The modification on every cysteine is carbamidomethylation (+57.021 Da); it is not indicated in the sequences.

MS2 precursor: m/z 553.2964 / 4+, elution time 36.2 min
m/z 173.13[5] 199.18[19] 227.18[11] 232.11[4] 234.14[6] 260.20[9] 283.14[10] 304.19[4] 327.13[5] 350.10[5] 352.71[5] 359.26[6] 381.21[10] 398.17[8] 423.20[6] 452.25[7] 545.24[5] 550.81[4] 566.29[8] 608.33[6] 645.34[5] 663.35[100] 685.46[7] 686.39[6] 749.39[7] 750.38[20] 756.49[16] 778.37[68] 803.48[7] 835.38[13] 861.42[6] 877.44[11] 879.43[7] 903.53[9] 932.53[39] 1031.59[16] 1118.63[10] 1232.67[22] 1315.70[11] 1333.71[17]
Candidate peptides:
1) KGRPAPPVEVSNTVDPNAFSK - 0.99
Calculated mass: 2209.1491 Da | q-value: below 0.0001 | From protein: Actin cytoskeleton-regulatory complex protein SLA1 (SMACR_00471, A0A8S9A407) | Location: 751-771 | Species: Sordaria macrospora | Neutral mass: 2209.156 Da | Residues the ladder does not order: K1-P6, S20-K21
Ions assigned:
ion	m/z
y2	234.14
int. PNA	283.14
b6^2	304.19
int. DPN	327.13
b7^2	352.71
y3	381.21
int. DPNA	398.17
y4	452.25
b11-18^2	550.81
y5	566.29
b12-17^2	608.33
y6	663.35
y7	778.37
b8	803.48
y8	877.44
b9	932.53
b10	1031.59
b11	1118.63
b12	1232.67
b13-18	1315.70
b13	1333.71
Likely also present: SDM(ox)ANVIVIK [z=2] - y2 260.20, b3 350.10, y3 359.26, y6 685.46, y7 756.49, y8 903.53

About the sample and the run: Sample origin: Sordaria macrospora. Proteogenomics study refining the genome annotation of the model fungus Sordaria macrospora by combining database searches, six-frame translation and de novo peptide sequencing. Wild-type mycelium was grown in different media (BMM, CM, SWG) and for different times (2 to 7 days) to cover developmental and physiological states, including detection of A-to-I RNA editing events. Experimental condition: strain: R19027 (wild type); genotype: wild type; genome: PRJNA391581; material: mycelium; time: 7 days; medium: BMM liquid medium; method: trypsin digestion, pH 8. Peptides were generated by digestion with trypsin.